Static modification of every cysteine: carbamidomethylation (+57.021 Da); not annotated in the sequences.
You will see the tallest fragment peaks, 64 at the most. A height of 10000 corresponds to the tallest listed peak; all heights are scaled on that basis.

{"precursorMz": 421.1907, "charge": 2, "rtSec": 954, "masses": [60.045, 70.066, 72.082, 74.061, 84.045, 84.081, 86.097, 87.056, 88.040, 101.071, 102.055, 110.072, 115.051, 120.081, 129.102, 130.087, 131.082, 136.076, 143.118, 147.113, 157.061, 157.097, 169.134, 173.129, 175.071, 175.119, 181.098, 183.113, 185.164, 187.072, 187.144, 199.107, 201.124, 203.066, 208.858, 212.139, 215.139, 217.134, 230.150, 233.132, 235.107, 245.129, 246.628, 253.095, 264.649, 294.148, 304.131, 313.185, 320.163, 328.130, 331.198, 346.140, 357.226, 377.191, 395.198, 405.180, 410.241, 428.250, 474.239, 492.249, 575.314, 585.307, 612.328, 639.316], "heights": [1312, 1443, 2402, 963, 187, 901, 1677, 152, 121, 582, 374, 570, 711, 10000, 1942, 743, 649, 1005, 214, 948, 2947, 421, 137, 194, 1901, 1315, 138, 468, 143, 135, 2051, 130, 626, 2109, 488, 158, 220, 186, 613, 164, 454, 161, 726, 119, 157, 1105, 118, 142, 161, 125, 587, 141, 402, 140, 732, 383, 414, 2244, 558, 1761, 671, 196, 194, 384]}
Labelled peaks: 60.045: a(1), 70.066: immonium P, 74.061: immonium T, 84.081: immonium K-NH3, 88.040: immonium D, 120.081: immonium F, 129.102: y(1)-H2O, 130.087: y(1)-NH3, 147.113: y(1), 175.071: a(2), 181.098: int(PT-H2O), 199.107: int(PT), 203.066: b(2), 217.134: int(FP-CO), 230.150: y(2)-CH4SO, 245.129: int(FP), 246.628: y(4) 2+, 294.148: y(2), 320.163: y(5) 2+, 331.198: y(3)-CH4SO, 395.198: y(3), 428.250: y(4)-CH4SO, 474.239: y(4)-H2O, 492.249: y(4), 639.316: y(5)
Top candidate: SDFPTM(+15.99)K
Est. probability: 99%
Mass error: -2.3 ppm | Bonds covered: 5 of 6 | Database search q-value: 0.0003 | Source protein: Lactoylglutathione lyase (GLO1, A0ABI7ZTF7) | Position in protein: 61-67 | Order not shown by the fragments: S1-D2

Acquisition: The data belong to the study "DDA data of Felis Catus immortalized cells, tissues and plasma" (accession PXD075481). The biological source of the sample is Felis catus. Enzymatic digestion was performed using trypsin. These are HCD spectra acquired on Q Exactive HF.